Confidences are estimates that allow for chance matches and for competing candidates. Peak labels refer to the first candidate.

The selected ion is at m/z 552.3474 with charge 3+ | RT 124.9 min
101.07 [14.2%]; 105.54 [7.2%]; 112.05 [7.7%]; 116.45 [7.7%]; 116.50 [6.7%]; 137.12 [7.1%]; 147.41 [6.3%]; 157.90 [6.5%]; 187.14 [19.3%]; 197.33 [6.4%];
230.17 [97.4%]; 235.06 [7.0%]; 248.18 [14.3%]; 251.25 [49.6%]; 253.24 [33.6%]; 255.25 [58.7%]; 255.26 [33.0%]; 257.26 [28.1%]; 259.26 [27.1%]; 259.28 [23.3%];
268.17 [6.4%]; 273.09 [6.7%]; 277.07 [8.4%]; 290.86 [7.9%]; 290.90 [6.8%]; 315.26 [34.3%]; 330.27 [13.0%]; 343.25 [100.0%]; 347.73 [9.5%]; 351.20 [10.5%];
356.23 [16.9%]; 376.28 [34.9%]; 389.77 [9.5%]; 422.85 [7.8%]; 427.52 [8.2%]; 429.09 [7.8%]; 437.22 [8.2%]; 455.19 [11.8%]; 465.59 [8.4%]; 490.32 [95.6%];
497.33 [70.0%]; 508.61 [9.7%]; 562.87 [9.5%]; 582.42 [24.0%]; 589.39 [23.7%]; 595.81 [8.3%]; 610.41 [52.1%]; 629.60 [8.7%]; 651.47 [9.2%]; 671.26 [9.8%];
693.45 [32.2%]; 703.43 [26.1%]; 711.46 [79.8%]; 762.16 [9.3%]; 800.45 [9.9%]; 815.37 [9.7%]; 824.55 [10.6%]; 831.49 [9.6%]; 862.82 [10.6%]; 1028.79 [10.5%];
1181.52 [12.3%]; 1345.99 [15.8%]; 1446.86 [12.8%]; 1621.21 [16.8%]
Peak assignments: 376.28 (y1 +K[TMT6plex]), 490.32 (y2 +N), 589.39 (y3 +V), 703.43 (y4 +N), 831.49 (y5 +Q), 343.25 (b1 +[TMT6plex]-I), 497.33 (b3 +PG), 610.41 (b4 +I), 711.46 (b5 +T), 824.55 (b6 +L), 693.45 (b5-H2O), 315.26 (a1), 582.42 (a4), 268.17 (int PGI), 101.07 (imm Q), 230.17 (cleaved tag)
Plausible peptides:
1) [TMT6plex]-IPGITLQNVNK[TMT6plex] (prob. 0.99)
Error: +1.2 ppm | Explained intensity: 52% | Termini: one end was not made by the enzyme | Order not shown by the fragments: P2-G3

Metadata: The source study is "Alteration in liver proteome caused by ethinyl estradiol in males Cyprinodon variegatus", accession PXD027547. Species sampled: Cyprinodon variegatus. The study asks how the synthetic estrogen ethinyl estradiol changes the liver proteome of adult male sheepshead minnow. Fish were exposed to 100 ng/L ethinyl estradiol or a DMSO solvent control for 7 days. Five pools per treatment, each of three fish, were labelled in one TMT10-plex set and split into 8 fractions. Conditions of this sample: run type: fraction series; material: liver; sex: male; TMT mix: 5 ethinyl estradiol 100 ng/L pools and 5 solvent control (DMSO) pools; time: 7 days exposure. The protease used was trypsin. MS used: LTQ Orbitrap Elite.